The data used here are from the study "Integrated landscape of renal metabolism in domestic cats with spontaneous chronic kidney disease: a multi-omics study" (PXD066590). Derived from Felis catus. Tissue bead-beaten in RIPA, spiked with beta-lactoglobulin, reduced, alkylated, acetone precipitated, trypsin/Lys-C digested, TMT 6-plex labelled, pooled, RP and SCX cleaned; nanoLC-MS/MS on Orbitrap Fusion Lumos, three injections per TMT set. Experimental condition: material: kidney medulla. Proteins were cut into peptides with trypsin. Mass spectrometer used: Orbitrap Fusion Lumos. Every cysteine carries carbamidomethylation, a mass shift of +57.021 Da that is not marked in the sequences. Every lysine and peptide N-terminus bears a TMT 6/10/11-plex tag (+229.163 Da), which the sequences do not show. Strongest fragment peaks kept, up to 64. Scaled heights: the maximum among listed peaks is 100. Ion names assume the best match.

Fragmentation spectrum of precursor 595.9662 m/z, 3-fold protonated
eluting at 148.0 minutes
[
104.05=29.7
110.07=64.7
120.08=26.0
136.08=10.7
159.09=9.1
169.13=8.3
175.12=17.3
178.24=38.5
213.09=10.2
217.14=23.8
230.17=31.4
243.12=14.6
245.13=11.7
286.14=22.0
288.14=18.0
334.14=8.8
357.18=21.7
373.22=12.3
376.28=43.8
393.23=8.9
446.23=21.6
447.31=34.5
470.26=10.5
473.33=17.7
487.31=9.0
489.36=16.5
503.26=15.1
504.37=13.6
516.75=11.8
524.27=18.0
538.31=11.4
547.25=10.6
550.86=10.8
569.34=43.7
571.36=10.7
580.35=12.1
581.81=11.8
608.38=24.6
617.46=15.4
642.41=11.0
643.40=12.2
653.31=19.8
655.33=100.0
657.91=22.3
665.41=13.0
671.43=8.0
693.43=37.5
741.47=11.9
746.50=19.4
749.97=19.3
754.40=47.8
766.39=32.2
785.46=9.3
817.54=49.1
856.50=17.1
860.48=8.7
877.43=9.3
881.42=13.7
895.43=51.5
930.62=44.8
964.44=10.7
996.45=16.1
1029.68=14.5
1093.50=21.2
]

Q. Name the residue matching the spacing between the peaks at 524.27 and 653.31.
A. They sit 129.04 apart, and that matches glutamate (E) (residue mass 129.04).

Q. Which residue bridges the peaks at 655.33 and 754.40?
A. The observed gap, 99.07, agrees with the residue mass of valine (V), 99.07.

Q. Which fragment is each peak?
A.
104.05	immonium M
110.07	immonium H
120.08	immonium F
136.08	immonium Y
175.12	y(1)
230.17	whole tag
393.23	b(1)
446.23	b(5)++
516.75	y(8)++
524.27	y(4)
653.31	y(5)
655.33	b(3)
754.40	b(4)
766.39	y(6)
877.43	y(7)-H2O
895.43	y(7)

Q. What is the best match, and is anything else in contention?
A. YFDVHELEAMFR [high, 99%]

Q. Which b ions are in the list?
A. b1, b3, b4 and b5.